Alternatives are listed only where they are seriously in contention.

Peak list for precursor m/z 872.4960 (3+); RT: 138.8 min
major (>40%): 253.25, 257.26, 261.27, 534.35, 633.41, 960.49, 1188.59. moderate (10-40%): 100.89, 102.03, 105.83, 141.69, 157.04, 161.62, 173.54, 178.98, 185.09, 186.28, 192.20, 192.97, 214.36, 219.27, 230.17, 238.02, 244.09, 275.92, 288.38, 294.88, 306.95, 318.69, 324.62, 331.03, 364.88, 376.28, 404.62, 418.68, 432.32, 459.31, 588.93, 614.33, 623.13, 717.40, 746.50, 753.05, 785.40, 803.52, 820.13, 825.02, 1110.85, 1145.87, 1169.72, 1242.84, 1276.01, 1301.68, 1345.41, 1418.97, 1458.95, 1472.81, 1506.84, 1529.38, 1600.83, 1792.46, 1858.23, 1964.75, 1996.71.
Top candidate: TK(tmt)EEAGDIDILVNNAGIVTGK(tmt) (prob. 0.99)
Modified residues: a TMT 6/10/11-plex tag on K2 and a TMT 6/10/11-plex tag on K21
Elemental formula: C108[13C]8H197N27[15N]2O38
Monoisotopic mass: 2614.4583 Da
Precursor mass error: +3.0 ppm
Explained intensity: 28%
Bonds covered: 10 of 20
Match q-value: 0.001
Source protein: All-trans-retinol dehydrogenase (NAD+) (MGAL_10B071857, A0A8B6CKL4)
Protein positions: 113-133
Protein's organism: Mytilus galloprovincialis
Residues whose order the peaks leave open: T1-K2, A5-D7, I8-D9, L11-A15, T19-G20
Fragment assignments: cleaved tag (230.17), int(AGD) (244.09), y1 (376.28), b2 (459.31), y3 (534.35), y4 (633.41), b4 (717.40), y5 (746.50), y6 (803.52), b7 (960.49), b9 (1188.59), b10 (1301.68)

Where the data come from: Material from Mytilus galloprovincialis was analysed. Recorded for this sample: run type: fraction series; material: hemocytes; tmt mix: 5 control and 5 Vibrio splendidus infected pools; fraction: high pH fraction 4. Proteolysis: trypsin. MS used: LTQ Orbitrap Elite.